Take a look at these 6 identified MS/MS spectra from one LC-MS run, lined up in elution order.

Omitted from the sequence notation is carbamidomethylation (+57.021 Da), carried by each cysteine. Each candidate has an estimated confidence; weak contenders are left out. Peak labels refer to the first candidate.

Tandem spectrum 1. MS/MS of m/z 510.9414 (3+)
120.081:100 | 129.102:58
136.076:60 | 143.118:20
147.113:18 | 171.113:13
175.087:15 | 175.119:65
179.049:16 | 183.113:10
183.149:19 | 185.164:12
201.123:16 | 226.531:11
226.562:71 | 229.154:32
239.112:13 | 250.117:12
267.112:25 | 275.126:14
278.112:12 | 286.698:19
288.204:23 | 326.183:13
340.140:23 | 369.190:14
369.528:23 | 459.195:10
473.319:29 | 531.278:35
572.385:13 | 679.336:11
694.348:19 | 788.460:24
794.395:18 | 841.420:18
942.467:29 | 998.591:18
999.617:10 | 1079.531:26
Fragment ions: 175.119 [y1], 473.319 [y4], 572.385 [y5], 286.698 [y5²⁺], 788.460 [y7], 998.591 [y9], 267.112 [b4²⁺], 120.081 [immonium F]
Sequence: M(ox)FTHPLTDVGIKR
ID confidence: 0.90
Also possible: none close

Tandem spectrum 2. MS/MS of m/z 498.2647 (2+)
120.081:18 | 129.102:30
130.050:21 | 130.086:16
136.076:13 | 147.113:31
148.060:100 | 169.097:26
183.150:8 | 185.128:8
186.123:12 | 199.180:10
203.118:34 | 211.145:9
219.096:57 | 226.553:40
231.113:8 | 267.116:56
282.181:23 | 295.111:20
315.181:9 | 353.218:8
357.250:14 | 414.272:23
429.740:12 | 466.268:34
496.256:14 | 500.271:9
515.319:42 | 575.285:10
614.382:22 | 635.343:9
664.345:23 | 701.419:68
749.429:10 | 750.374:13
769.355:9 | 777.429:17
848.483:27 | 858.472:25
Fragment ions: 147.113 [y1], 357.250 [y3], 414.272 [y4], 515.319 [y5], 614.382 [y6], 701.419 [y7], 848.483 [y8], 295.111 [b2], 129.102 [y1-H2O], 130.086 [y1-NH3], 231.113 [b2-CH4SO], 575.285 [b6-CH4SO], 267.116 [a2], 466.268 [prec-CH4SO²⁺], 120.081 [immonium F]
Sequence: M(ox)FSVTGPLK
ID confidence: 0.99
Also possible: none close

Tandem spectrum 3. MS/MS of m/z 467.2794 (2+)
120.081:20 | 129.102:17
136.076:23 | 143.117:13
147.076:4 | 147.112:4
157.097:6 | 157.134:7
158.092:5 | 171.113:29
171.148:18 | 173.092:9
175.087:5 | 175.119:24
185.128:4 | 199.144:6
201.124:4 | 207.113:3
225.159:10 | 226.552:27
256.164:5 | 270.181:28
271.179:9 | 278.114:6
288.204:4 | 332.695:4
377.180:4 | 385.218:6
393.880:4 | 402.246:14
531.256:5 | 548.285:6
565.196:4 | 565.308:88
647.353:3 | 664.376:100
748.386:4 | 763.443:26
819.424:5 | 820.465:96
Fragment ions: 175.119 [y1], 288.204 [y2], 402.246 [y3], 565.308 [y4], 664.376 [y5], 332.695 [y5²⁺], 763.443 [y6], 820.465 [y7], 171.113 [b2], 270.181 [b3], 158.092 [y1-NH3], 271.179 [y2-NH3], 385.218 [y3-NH3], 548.285 [y4-NH3], 647.353 [y5-NH3], 143.117 [a2], 129.102 [GV-CO internal], 157.097 [GV internal], 171.148 [VV-CO internal], 199.144 [VV internal], 256.164 [GVV internal], 278.114 [YN internal], 377.180 [VYN internal], 136.076 [immonium Y]
Sequence: LGVVYNLR
ID confidence: 0.99
Also possible: none close

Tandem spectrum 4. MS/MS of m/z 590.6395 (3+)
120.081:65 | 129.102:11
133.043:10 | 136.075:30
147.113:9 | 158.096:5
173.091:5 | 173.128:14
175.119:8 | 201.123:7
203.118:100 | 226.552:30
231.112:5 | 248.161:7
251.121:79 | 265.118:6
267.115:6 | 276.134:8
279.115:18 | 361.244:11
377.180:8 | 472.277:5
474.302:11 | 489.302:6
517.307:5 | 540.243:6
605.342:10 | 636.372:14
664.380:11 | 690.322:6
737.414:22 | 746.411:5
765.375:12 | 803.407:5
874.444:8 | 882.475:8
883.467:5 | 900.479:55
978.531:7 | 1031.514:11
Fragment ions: 175.119 [y1], 474.302 [y4], 605.342 [y5], 765.375 [y6], 690.322 [b7-H2O], 803.407 [b8-H2O], 874.444 [b9-H2O], 173.091 [a2], 133.043 [immonium C(cam)]
Sequence: EAVAEHAIALCMSVLR
ID confidence: 0.90
Also possible: none close

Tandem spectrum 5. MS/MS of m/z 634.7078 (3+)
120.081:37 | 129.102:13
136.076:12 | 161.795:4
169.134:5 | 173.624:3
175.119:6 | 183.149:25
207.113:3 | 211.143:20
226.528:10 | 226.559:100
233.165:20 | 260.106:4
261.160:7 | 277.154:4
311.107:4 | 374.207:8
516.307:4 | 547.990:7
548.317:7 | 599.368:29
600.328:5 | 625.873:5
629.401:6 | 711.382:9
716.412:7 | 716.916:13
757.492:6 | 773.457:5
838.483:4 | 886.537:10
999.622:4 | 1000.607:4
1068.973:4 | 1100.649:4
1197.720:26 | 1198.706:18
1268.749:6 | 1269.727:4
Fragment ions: 175.119 [y1], 516.307 [y4], 629.401 [y5], 757.492 [y6], 886.537 [y7], 999.622 [y8], 1100.649 [y9], 1197.720 [y10], 599.368 [y10²⁺], 1268.749 [y11], 716.412 [y12²⁺], 547.990 [y14³⁺], 261.160 [b2], 625.873 [y11-H2O²⁺], 233.165 [a2], 183.149 [PL-CO internal], 211.143 [PL internal], 277.154 [LY internal], 374.207 [PLY internal], 120.081 [immonium F], 136.076 [immonium Y]
Sequence: IFPLYAPTIEKIEVLR
ID confidence: 0.99
Also possible: none close

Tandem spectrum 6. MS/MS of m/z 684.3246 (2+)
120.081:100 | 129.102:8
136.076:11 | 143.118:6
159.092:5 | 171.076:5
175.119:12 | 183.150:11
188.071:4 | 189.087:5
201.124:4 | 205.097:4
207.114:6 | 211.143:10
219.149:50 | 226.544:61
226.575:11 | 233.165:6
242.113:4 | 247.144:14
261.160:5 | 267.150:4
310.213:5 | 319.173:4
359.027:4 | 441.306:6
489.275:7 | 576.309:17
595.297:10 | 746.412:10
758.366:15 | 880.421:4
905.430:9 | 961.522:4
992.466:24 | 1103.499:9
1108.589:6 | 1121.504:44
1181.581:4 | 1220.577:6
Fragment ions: 175.119 [y1], 595.297 [y4], 758.366 [y5], 905.430 [y6], 992.466 [y7], 1121.504 [y8], 1220.577 [y9], 247.144 [b2], 1103.499 [y8-H2O], 219.149 [a2], 120.081 [immonium F], 136.076 [immonium Y], 159.092 [immonium W]
Sequence: FVESFYSFWR
ID confidence: 0.99
Also possible: none close

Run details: The sample was taken from Fervidobacterium changbaicum. Conditions of this sample: strain: CBS-1; genome: CP026721. Proteins were cut into peptides with trypsin. Instrument = Orbitrap Exploris 480.